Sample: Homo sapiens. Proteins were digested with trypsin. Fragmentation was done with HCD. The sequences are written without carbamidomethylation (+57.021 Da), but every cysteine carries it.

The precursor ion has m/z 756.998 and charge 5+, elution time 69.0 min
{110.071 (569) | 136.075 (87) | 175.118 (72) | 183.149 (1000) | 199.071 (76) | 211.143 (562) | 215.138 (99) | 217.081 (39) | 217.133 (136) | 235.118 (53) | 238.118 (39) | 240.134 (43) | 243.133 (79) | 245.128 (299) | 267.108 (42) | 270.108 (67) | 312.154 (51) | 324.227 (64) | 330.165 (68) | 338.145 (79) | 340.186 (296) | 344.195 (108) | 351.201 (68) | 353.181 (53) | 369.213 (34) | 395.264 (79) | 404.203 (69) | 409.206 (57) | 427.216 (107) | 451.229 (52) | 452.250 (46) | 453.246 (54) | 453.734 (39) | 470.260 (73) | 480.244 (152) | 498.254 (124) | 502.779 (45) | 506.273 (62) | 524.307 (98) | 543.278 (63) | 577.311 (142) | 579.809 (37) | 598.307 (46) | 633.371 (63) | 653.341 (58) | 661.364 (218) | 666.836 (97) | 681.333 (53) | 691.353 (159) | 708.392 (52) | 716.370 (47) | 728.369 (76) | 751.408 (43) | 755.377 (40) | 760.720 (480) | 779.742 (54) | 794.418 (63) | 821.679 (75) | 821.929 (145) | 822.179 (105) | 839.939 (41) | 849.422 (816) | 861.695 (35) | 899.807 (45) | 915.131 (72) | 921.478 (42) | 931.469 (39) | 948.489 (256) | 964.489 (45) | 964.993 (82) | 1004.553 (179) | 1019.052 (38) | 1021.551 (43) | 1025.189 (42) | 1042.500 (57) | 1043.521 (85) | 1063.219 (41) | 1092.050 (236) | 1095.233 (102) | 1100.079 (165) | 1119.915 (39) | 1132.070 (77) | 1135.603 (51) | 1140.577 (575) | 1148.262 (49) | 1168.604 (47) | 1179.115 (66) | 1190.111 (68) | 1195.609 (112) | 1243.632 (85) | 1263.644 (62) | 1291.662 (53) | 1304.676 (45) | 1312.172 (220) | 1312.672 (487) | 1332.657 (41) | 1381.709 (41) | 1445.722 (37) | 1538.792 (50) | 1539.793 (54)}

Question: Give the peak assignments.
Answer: imm H (110.07), imm Y (136.08), y1 (175.12), a2 (183.15), ES-H2O internal (199.07), b2 (211.14), LE-CO internal (215.14), ES internal (217.08), HP internal (235.12), LE internal (243.13), y4-NH3(2+) (245.13), EH internal (267.11), LES-H2O internal (312.15), PII internal (324.23), LES internal (330.17), AEH internal (338.15), b3 (340.19), PFV internal (344.20), PPSA internal (353.18), SAPI internal (369.21), APII internal (395.26), b4-H2O (409.21), b4 (427.22), IAEH internal (451.23), a5 (470.26), b5-H2O (480.24), b5 (498.25), y4 (506.27), PIIAE internal (524.31), y10(2+) (543.28), y5 (577.31), b11(2+) (579.81), PIIAEH internal (661.36), y6 (691.35), b7 (708.39), y20(3+) (728.37), b14(2+) (751.41), y21(3+) (760.72), y8 (849.42), y9-NH3 (931.47), y9 (948.49), y17(2+) (964.49), y17(2+) isotope (964.99), b10 (1021.55), y28(3+) (1025.19), y19(2+) (1043.52), y20(2+) (1092.05), y30(3+) (1095.23), y21-NH3(2+) (1132.07), y21(2+) (1140.58), y22(2+) (1190.11), y23(2+) (1263.64), y24(2+) (1312.17), y24(2+) isotope (1312.67)

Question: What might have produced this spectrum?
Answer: PLESAPIIAEHPFVPPSAPTRPEVYHVSANAMSIR
Certainty: near certain

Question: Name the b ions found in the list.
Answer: b2, b3, b4, b5, b7, b10, b11 and b14.

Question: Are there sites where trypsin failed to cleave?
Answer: Zero missed sites.

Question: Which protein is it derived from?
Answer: Titin (TTN, Q8WZ42), residues 29753 to 29787.